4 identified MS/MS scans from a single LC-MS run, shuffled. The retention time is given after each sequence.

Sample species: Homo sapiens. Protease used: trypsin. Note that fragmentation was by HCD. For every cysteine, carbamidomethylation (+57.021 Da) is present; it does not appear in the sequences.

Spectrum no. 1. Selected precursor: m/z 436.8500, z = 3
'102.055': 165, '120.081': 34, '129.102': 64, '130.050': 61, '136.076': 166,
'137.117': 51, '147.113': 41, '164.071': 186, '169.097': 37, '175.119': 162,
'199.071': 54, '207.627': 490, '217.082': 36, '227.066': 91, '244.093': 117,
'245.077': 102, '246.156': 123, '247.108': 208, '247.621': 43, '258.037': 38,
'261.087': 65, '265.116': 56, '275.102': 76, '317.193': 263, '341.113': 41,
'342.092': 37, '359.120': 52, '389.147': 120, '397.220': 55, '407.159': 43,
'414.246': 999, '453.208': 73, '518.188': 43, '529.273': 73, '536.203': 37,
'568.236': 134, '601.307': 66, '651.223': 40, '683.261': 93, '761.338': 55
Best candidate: EYNEDEDPAAR
Chance of being right: 99%
Annotation: 414.246 = y(4), 207.627 = y(4) 2+, 317.193 = y(3), 136.076 = imm. Y, 102.055 = a(1), 175.119 = y(1), 246.156 = y(2), 389.147 = b(3)-H2O, 244.093 = internal NE, 245.077 = internal ED, 227.066 = internal ED-H2O, 275.102 = b(2)-H2O, 529.273 = y(5), 265.116 = a(2), 397.220 = y(4)-NH3, 359.120 = internal NED, 407.159 = b(3), 518.188 = b(4)-H2O, 651.223 = b(5), 536.203 = b(4), 169.097 = internal PA, 217.082 = internal ED-CO
Retention time: 44.5 min

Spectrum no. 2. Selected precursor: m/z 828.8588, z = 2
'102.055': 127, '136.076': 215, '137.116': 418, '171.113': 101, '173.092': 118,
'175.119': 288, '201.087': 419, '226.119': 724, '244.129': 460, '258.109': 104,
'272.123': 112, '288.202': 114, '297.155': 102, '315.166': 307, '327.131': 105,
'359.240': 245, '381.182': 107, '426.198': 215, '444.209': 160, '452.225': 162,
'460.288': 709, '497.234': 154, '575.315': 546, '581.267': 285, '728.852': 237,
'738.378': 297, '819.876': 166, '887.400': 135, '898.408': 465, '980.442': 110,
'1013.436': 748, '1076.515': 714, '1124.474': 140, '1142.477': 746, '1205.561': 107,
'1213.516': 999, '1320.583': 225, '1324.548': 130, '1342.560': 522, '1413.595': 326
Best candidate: GSVAEAEDCYN[Deamidated]TALR
Chance of being right: 90%
Annotation: 1213.516 = y(10), 1013.436 = y(8), 1142.477 = y(9), 226.119 = b(3)-H2O, 460.288 = y(4), 575.315 = y(5), 1342.560 = y(11), 898.408 = y(7), 244.129 = b(3), 201.087 = internal AE, 1413.595 = y(12), 315.166 = b(4), 738.378 = y(6), 175.119 = y(1), 359.240 = y(3), 426.198 = b(5)-H2O, 136.076 = imm. Y, 444.209 = b(5), 497.234 = b(6)-H2O, 1124.474 = y(9)-H2O, 1324.548 = y(11)-H2O, 102.055 = imm. E, 173.092 = internal TA, 288.202 = y(2), 272.123 = internal AEA, 297.155 = b(4)-H2O, 171.113 = internal VA
Retention time: 77.8 min

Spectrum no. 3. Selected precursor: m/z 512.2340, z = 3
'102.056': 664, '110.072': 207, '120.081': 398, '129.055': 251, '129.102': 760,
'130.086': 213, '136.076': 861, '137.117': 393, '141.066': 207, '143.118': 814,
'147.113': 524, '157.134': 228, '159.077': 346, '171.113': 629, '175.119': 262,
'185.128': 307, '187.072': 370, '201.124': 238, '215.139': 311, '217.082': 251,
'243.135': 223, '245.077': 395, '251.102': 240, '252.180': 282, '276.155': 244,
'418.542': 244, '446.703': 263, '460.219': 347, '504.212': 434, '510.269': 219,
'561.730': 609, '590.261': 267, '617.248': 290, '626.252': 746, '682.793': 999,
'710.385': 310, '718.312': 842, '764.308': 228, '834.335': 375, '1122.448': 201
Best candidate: VALEN[Deamidated]DDRSEEEK
Chance of being right: 99%
Annotation: 682.793 = y(11) 2+, 718.312 = y(12) 2+, 143.118 = a(2), 129.102 = y(1)-H2O, 626.252 = y(10) 2+, 102.056 = imm. E, 171.113 = b(2), 561.730 = y(9) 2+, 147.113 = y(1), 504.212 = y(8) 2+, 245.077 = internal EN[Deamidated], 215.139 = internal LE-CO, 185.128 = internal AL, 617.248 = y(10)-H2O 2+, 446.703 = y(7) 2+, 217.082 = internal SE, 276.155 = y(2), 157.134 = internal AL-CO, 243.135 = internal LE, 130.086 = y(1)-NH3, 1122.448 = y(9)
Retention time: 44.7 min

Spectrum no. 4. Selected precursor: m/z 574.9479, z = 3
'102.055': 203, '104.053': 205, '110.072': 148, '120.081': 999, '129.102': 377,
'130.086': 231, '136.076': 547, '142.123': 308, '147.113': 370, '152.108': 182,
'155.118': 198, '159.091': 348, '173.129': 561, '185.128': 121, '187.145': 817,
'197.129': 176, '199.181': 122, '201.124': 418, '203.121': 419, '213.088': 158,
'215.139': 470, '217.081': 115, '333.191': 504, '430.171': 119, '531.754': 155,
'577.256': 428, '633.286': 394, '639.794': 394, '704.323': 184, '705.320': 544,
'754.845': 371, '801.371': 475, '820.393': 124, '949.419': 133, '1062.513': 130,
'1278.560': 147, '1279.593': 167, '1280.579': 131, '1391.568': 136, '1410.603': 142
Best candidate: LTVMTDLEDKN[Deamidated]EWK
Chance of being right: 99%
Annotation: 187.145 = a(2), 173.129 = internal TV-CO, 705.320 = y(11) 2+, 333.191 = y(2), 215.139 = b(2), 577.256 = y(4), 201.124 = internal TV, 639.794 = y(10) 2+, 129.102 = y(1)-H2O, 754.845 = y(12) 2+, 147.113 = y(1), 159.091 = imm. W, 130.086 = y(1)-NH3, 104.053 = imm. M, 102.055 = imm. E, 197.129 = b(2)-H2O, 531.754 = y(8) 2+, 1278.560 = y(10), 949.419 = y(7), 1062.513 = y(8), 820.393 = y(6), 217.081 = internal TD
Retention time: 109.8 min